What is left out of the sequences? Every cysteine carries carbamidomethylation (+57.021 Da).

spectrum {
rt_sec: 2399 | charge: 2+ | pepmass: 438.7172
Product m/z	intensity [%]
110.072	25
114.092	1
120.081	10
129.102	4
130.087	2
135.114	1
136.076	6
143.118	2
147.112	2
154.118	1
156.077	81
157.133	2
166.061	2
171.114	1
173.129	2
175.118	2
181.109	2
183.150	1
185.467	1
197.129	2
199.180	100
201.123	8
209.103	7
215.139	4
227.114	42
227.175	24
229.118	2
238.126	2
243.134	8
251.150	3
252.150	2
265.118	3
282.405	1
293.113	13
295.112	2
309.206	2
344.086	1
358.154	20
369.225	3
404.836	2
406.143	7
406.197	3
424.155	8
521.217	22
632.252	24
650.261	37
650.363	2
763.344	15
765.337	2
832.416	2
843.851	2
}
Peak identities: 156.077 = y(1) +H, 227.114 = y(2) +A, 358.154 = y(3) +M, 521.217 = y(4) +Y, 650.261 = y(5) +E, 763.344 = y(6) +L, 227.175 = b(2) +LL, 209.103 = y(2)-18, 632.252 = y(5)-18, 199.180 = a(2), 215.139 = internal LE-28, 243.134 = internal LE, 265.118 = internal EY-28, 293.113 = internal EY, 295.112 = internal YM, 406.143 = internal EYM-18, 406.197 = internal LEY, 424.155 = internal EYM, 110.072 = imm H, 136.076 = imm Y
Matches:
1. LLEYMAH (secure, 99%)
PTMs: none
Formula: C40H61N9O11S
Share of listed intensity explained: 86%
Bonds covered: 6 of 6
Protein: Bcl-2-like protein 15 (BCL2L15, Q5TBC7)
Position in protein: 119-125
Taxon: Homo sapiens
Observed mass: 875.420 Da
Stretches of unproven order: none

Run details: The sample under study is from Homo sapiens. Ions fragmented via HCD.